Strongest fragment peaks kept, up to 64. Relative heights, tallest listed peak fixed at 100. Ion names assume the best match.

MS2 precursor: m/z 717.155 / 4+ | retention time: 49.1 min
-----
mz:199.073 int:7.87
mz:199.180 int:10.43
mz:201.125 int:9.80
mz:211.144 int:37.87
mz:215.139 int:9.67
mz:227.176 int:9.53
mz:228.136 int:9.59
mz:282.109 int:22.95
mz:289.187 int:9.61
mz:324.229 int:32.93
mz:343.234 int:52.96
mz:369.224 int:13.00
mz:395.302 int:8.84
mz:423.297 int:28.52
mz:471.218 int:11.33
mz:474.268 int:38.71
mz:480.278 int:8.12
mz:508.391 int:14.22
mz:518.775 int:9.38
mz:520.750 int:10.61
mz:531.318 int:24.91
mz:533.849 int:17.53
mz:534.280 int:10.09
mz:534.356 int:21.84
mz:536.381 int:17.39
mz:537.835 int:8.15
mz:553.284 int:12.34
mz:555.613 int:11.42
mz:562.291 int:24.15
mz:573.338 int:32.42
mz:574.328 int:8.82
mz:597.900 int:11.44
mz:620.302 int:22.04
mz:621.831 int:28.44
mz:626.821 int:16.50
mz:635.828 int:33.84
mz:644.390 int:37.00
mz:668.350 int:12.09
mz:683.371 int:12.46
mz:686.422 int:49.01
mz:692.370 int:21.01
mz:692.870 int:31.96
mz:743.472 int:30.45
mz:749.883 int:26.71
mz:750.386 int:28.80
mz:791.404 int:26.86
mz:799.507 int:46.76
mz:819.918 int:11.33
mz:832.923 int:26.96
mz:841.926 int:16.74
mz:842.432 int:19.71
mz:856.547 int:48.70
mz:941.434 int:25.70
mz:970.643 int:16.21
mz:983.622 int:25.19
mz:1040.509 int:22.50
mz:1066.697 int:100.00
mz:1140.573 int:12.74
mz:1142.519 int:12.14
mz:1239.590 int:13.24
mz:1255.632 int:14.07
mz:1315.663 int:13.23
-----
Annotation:
y3 289.187
y5 531.318
y6 644.390
y7 743.472
y8 856.547
y10 1066.697
y10^2+ 533.849
b9^2+ 518.775
b10^2+ 562.291
b11^2+ 635.828
b12^2+ 692.370
b13^2+ 749.883
y2-NH3 201.125
b10-H2O^2+ 553.284
b11-H2O^2+ 626.821
b12-H2O^2+ 683.371
b14-H2O^2+ 791.404
b15-H2O^2+ 841.926
b15-NH3^2+ 842.432
int. PLL 324.229
int. VPLL 423.297
int. PLLVL 536.381
b12^2+ isotope 692.870
b13^2+ isotope 750.386
Assignment: KAIIDH(cam)VSDSFLDTTVPLLVLIEAAK
How sure: 0.15
Other candidates: (cam)-KAIIDHVSDSFLDTTVPLLVLIEAAK (confidence 0.10)

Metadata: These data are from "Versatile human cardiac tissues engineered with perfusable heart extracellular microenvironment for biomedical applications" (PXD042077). The biological source of the sample is Sus scrofa domesticus. Sample conditions: material: decellularized heart extracellular matrix hydrogel. The digest was prepared with trypsin. The measurements used Q Exactive HF as the mass spectrometer and HCD for fragmentation.